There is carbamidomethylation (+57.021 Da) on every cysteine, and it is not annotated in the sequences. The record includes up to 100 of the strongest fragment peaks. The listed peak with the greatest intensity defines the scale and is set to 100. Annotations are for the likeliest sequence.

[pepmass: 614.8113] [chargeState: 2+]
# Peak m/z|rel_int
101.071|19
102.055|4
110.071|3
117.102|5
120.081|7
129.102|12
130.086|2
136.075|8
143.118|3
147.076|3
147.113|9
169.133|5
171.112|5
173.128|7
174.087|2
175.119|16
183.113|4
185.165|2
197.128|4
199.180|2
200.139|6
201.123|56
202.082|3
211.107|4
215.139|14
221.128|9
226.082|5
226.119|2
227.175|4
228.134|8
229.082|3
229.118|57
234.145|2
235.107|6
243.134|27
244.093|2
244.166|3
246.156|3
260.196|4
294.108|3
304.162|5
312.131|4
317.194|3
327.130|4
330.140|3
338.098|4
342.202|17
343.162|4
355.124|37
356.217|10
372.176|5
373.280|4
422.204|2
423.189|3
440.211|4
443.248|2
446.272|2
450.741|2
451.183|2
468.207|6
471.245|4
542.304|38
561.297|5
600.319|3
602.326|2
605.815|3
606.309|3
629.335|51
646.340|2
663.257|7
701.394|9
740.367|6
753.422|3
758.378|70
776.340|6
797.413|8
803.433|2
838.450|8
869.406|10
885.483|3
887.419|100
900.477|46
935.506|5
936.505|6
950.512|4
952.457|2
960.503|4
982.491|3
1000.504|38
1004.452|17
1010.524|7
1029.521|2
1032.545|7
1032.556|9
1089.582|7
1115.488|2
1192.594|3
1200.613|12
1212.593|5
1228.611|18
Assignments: 175.119 y1+ +R, 246.156 y2+ +A, 317.194 y3+ +A, 542.304 y5+ +PQ, 629.335 y6+ +S, 758.378 y7+ +E, 887.419 y8+ +E, 1000.504 y9+ +L, 229.118 b2+ +DL, 342.202 b3+ +L, 471.245 b4+ +E, 740.367 y7-H2O+, 869.406 y8-H2O+, 982.491 y9-H2O+, 211.107 b2-H2O+, 201.123 a2+, 443.248 a4+, 1228.611 parent+, 199.180 int(LL-CO), 215.139 int(LE-CO), 226.119 int(PQ), 227.175 int(LL), 243.134 int(LE), 356.217 int(LLE), 372.176 int(LEE), 101.071 immonium Q, 102.055 immonium E
Assignment: DLLEESPQAAR
Est. probability: 99%
Theoretical neutral mass: 1227.6095 Da | Precursor error: -1.2 ppm | Explained intensity: 58%

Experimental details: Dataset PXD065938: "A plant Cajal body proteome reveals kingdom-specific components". The sample is from Nicotiana benthamiana. Experimental condition: material: leaf nuclear fractions and isolated Cajal bodies; extract: fluorescence-activated sorted nuclei and particles, crosslink reversed; method: label-free, Orbitrap Exploris 480, top20 HCD; pooled peak list. The proteins had been digested by trypsin. Peaks come from MaxQuant's processed lists, in which most multiply charged fragments are given as 1+.